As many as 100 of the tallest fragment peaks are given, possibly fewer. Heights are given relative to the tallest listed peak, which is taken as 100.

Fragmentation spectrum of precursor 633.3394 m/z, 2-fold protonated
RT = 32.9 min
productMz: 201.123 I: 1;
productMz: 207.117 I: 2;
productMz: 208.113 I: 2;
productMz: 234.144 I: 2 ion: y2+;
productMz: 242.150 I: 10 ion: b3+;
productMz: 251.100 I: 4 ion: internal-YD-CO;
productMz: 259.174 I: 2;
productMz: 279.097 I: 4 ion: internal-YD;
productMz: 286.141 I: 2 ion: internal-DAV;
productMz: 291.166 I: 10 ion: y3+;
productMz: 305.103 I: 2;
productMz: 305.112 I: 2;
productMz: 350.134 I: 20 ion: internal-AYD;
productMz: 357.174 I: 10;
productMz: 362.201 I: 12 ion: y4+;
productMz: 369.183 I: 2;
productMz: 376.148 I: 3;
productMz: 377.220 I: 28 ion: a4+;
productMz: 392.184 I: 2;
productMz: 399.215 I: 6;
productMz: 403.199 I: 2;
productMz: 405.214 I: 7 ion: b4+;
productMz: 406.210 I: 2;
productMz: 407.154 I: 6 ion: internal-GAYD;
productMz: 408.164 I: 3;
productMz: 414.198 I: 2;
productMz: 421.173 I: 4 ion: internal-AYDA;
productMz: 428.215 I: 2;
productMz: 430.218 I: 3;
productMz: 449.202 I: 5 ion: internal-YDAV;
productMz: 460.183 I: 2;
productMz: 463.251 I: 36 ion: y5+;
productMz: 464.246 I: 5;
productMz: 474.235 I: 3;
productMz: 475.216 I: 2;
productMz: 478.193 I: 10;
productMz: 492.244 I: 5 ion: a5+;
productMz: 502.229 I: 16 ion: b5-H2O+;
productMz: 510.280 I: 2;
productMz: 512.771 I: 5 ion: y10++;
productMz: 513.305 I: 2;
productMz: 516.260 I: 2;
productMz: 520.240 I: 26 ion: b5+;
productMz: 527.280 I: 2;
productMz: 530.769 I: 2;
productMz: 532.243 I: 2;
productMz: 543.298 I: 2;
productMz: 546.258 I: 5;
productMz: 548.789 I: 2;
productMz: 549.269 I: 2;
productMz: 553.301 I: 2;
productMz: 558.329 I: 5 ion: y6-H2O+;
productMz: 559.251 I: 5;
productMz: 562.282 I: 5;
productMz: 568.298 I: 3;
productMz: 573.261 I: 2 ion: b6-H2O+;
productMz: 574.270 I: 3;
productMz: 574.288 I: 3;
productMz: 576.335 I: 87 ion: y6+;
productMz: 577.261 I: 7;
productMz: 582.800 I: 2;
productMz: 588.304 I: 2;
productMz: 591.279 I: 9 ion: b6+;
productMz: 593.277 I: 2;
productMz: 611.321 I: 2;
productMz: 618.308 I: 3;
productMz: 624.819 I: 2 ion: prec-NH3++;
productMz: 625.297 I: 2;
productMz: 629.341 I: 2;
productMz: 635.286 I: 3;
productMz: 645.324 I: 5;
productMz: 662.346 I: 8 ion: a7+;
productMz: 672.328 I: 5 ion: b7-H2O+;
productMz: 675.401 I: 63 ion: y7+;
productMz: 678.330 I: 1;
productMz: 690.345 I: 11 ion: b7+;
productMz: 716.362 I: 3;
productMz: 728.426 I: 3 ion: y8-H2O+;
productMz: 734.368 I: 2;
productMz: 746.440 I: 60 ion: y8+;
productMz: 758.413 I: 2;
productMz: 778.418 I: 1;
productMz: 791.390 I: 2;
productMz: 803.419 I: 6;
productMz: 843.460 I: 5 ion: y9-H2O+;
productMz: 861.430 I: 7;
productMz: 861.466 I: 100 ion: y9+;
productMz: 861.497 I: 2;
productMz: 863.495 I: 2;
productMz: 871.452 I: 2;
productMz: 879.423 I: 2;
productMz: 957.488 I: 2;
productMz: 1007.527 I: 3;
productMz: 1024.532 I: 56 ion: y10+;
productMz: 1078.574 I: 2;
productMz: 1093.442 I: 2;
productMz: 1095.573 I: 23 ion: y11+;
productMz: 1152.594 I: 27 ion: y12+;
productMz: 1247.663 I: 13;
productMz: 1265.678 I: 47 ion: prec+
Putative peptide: LGAYDAVLTAGSK
Match probability: 99%
Other contenders: none
Modified residues: none | Precursor mass error: -1.6 ppm | Intensity explained: 79% | Bonds covered: 11 of 12 | Protein: CTP synthase (pyrG, B8GW64) | Residues: 448-460 | Order taken from the database: S12-K13

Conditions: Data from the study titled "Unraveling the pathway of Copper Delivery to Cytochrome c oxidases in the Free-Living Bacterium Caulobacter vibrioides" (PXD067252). Sampled organism(s): Caulobacter vibrioides NA1000. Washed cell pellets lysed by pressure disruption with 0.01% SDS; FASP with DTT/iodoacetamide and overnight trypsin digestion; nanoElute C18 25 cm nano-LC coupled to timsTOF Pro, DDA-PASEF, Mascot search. Sample conditions: strain: NA1000; material: whole cells. Peptides were generated by digestion with trypsin. Measured on timsTOF Pro.